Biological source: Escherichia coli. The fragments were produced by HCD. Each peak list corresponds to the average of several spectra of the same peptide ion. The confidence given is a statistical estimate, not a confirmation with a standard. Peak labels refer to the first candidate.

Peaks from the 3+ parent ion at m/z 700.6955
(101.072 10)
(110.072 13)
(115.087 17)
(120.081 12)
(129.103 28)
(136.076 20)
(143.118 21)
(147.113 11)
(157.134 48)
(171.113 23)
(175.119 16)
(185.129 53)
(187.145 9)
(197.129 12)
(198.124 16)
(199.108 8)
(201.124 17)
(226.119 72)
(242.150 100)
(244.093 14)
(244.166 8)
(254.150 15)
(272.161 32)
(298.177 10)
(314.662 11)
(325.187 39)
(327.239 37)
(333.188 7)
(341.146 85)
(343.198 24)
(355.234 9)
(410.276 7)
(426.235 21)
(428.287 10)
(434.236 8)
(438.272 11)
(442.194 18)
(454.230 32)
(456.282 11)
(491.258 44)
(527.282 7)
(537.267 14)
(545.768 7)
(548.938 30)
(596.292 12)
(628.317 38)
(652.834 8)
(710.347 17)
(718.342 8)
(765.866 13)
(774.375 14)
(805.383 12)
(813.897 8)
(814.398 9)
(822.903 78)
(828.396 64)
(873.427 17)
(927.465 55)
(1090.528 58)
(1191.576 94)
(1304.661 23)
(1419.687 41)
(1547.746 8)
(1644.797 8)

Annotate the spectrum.
175.119 y1 +R
333.188 y3 +GT
434.236 y4 +T
491.258 y5 +G
628.317 y6 +H
314.662 y6++
828.396 y8 +EA
927.465 y9 +V
1090.528 y10 +Y
545.768 y10++
1191.576 y11 +T
596.292 y11++
1304.661 y12 +I
652.834 y12++
1419.687 y13 +D
710.347 y13++
1547.746 y14 +Q
774.375 y14++
1644.797 y15 +P
822.903 y15++
873.427 y16++ +T
185.129 b2 +LA
242.150 b3 +G
355.234 b4 +L
456.282 b5 +T
765.866 y14-NH3++
813.897 y15-H2O++
814.398 y15-NH3++
438.272 b5-H2O
157.134 a2
327.239 a4
428.287 a5
143.118 int. GL-CO
171.113 int. GL
198.124 int. PQ-CO
199.108 int. TP
226.119 int. PQ
244.093 int. QD
254.150 int. GLT-H2O
272.161 int. GLT
341.146 int. PQD
343.198 int. AGLT
442.194 int. TPQD
454.230 int. PQDI
718.342 int. PQDITY
101.072 imm(Q)
110.072 imm(H)
136.076 imm(Y)

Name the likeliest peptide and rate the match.
1) LAGLTPQDITYVEAHGTGTR	0.99

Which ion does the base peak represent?
m/z 242.150 is labelled b3, which refers to the first 3 residues (LAG), charge 1+.

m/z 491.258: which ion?
The peak at m/z 491.258 belongs to y5, i.e. the last 5 residues (GTGTR), charge 1+.